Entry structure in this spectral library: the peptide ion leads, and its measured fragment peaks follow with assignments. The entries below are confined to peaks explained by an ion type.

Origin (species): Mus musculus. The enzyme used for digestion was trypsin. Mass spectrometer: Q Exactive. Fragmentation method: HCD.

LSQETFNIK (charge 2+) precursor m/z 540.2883
120.0810 999 imm. F
129.1023 483 y1-H2O
130.0864 369 y1-NH3
147.1126 462 y1
173.1283 398 a2
183.1134 103 b2-H2O
201.1230 247 b2
260.1966 155 y2
357.2132 72 y3-NH3
374.2396 171 y3
521.3094 166 y4
622.3588 193 y5
751.3985 193 y6
862.4374 137 y7-NH3
879.4532 155 y7
966.4838 159 y8
P(correct): 0.90